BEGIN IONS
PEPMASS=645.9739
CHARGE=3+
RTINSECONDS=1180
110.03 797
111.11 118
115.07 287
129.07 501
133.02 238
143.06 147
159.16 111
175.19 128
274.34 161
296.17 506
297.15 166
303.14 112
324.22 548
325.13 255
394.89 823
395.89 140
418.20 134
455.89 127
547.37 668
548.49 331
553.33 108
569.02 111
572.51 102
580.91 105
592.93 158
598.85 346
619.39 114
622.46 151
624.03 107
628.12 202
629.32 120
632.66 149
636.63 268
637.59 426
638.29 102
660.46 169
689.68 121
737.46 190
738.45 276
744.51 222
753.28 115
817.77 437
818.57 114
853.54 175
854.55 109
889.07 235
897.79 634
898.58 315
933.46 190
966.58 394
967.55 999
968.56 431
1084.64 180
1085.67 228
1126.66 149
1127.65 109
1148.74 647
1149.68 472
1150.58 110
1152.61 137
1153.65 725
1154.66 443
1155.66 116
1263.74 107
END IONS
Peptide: AAC(cam)EQLHSEYKQC(cam)LAK
Conf.: 99%
Also possible: none in contention
Source protein: CHCH domain-containing protein (TGME49_285510, S8F8M0)
Taxon: Toxoplasma gondii
Fragment assignments:
m/z 619.39: y5
m/z 455.89: y7++
m/z 1126.66: y9
m/z 1263.74: y10
m/z 632.66: y10++
m/z 753.28: y12++
m/z 817.77: y13++
m/z 897.79: y14++
m/z 598.85: y14+++
m/z 622.46: y15+++
m/z 143.06: b2
m/z 303.14: b3
m/z 129.07: y1-H2O
m/z 115.07: a2
m/z 110.03: imm H
m/z 1127.65: y9 13C

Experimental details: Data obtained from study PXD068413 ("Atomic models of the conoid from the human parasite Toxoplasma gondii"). Taxon: Toxoplasma gondii. Peptides were generated by digestion with trypsin. MS used: Orbitrap Eclipse. Fragment m/z values are accurate only to about 0.5.